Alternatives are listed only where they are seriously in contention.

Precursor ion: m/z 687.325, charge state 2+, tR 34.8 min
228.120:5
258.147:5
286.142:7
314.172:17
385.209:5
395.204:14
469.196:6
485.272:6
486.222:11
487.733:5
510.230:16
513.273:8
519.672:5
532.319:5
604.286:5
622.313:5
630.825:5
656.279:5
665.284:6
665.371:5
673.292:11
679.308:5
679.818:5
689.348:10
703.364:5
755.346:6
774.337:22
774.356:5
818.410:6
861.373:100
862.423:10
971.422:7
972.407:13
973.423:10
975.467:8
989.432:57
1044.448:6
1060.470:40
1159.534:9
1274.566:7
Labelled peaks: 286.142 is internal DVA, 314.172 is b3, 385.209 is b4, 395.204 is y3, 485.272 is a5, 486.222 is y8-H2O^2+, 510.230 is y4, 513.273 is b5, 673.292 is y5, 774.337 is y6, 861.373 is y7, 971.422 is y8-H2O, 972.407 is y8-NH3, 989.432 is y8, 1060.470 is y9, 1159.534 is y10, 1274.566 is y11
Putative peptide: VDVAQSTYDYGR
Probability: 0.99
Modified residues: none; Formula: C59H88N16O22; Theoretical neutral mass: 1372.6259 Da; Share of listed intensity explained: 72%; Backbone bonds with an ion: 9 of 11; Source protein: SEC14 domain and spectrin repeat-containing protein 1 (SESTD1, Q86VW0); Residues: 545-556; Order not shown by the fragments: Y10-R12

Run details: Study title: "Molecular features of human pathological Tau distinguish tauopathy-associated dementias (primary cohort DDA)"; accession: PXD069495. Biological source: Homo sapiens. Cleaved with trypsin. The experiment used timsTOF Pro as its mass spectrometer.